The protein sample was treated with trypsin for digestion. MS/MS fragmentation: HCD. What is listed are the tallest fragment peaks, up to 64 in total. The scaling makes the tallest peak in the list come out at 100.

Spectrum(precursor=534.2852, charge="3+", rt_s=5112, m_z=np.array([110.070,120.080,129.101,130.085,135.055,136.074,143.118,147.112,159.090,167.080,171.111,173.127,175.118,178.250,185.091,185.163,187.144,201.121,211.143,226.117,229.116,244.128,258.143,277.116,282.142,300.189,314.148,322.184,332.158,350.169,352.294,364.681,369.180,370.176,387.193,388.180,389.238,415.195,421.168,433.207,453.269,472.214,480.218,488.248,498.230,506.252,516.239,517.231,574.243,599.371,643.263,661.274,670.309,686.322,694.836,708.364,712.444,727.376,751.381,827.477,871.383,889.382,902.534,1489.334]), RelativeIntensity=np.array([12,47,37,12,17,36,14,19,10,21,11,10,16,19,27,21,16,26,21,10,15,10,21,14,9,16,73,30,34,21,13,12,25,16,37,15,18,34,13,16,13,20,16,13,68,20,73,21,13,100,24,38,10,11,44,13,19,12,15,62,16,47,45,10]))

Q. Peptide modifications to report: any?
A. The answer is no.

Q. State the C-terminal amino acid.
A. K (lysine).

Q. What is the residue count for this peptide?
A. Peptide length = 15 residues.

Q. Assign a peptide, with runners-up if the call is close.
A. DKSGEGSIDLPIIEK, 0.99

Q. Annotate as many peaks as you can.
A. {"y1-18": 129.101, "y1-17": 130.085, "y1": 147.112, "b2-18": 226.117, "b2": 244.128, "y2-18": 258.143, "y5^2+": 300.189, "b4": 388.180, "y3": 389.238, "int PIIE": 453.269, "b6": 574.243, "y5": 599.371, "b7-18": 643.263, "b7": 661.274, "y7": 827.477, "b9": 889.382}

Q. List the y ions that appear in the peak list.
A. y1, y3, y5 and y7.

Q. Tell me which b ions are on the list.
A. b2, b4, b6, b7 and b9.